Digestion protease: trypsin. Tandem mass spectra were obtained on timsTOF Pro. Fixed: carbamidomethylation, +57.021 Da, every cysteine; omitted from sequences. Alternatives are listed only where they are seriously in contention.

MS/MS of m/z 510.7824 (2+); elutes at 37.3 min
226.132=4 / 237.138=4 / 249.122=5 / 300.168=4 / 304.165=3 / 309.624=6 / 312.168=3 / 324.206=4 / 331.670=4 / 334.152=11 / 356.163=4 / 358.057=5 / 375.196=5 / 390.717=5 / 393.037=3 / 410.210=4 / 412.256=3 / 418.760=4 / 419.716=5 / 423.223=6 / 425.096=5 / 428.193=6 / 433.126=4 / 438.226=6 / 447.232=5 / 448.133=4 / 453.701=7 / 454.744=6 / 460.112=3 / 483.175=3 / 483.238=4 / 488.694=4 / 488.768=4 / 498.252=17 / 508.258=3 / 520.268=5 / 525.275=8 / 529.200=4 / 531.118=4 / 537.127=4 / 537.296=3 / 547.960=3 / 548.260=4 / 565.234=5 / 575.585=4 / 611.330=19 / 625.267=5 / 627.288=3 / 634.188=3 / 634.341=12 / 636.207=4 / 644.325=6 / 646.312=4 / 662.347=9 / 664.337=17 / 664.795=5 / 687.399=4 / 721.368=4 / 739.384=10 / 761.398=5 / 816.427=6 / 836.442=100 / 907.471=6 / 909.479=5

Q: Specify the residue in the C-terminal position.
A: G, glycine.

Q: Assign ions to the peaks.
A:
  312.168 y(3)
  410.210 y(7)-NH3²⁺
  498.252 y(4)
  611.330 y(5)
  739.384 y(6)
  836.442 y(7)
  907.471 y(8)

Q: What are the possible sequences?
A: IAPQLWHVG
Confidence: 99%
Next best: none close

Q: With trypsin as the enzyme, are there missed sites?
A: Zero missed sites.

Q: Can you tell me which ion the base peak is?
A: m/z 836.442 is assigned as y(7), that is, the last 7 residues (PQLWHVG), charge 1+.

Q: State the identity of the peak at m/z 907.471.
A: The peak at m/z 907.471 is the ion y(8), which here means the last 8 residues (APQLWHVG), charge 1+.

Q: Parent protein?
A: Old yellow enzyme (OYE)-family NADH:flavin oxidoreductase (CCNA_02213, A0A0H3C8H7), residues 99 to 107.